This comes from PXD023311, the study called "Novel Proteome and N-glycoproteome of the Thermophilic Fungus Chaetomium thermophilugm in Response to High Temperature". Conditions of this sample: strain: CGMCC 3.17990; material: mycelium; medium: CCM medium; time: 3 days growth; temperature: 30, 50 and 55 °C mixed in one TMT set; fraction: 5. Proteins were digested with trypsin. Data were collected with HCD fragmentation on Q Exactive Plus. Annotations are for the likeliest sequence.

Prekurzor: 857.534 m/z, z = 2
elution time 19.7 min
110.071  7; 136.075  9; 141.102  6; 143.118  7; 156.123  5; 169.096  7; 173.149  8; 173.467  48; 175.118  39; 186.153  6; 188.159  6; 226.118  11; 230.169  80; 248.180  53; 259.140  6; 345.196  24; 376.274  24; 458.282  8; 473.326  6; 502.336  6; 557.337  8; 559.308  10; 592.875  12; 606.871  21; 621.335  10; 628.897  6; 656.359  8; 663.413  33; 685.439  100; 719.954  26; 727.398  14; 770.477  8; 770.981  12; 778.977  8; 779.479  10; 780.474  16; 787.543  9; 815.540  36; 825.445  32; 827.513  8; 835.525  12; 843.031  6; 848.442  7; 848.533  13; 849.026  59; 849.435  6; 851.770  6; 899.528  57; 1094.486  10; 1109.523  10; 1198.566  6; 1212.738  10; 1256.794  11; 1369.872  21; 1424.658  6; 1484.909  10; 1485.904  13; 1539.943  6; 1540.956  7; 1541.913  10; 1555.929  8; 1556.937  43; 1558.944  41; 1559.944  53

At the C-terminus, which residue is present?
R, that is, arginine.

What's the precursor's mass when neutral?
The calculation (m/z − 1.00728) × 2 returns 1713.053 Da.

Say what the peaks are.
| m/z | ion |
|---|---|
| 175.118 | y1+ |
| 230.169 | cleaved tag |
| 259.140 | y2-NH3+ |
| 345.196 | b1+ |
| 458.282 | b2+ |
| 502.336 | y4+ |
| 557.337 | b6++ |
| 606.871 | b7++ |
| 628.897 | y9++ |
| 663.413 | b8++ |
| 685.439 | y10++ |
| 719.954 | b9++ |
| 770.477 | b10++ |
| 770.981 | b10++ isotope |
| 787.543 | a3+ |
| 815.540 | b3+ |
| 848.533 | p-H2O++ |
| 849.026 | p-NH3++ |
| 899.528 | y8+ |
| 1212.738 | b7+ |
| 1256.794 | y9+ |
| 1369.872 | y10+ |
| 1539.943 | b10+ |
| 1540.956 | b10+ isotope |

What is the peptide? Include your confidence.
* (tmt)-DIK(tmt)PSNVLLTR, 99%

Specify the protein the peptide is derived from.
Protein kinase domain-containing protein (CTHT_0070670, G0SHN5, Chaetomium thermophilum), residues 343 to 353.

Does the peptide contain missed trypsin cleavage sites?
No.

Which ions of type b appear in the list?
b1, b2, b3, b6, b7, b8, b9 and b10.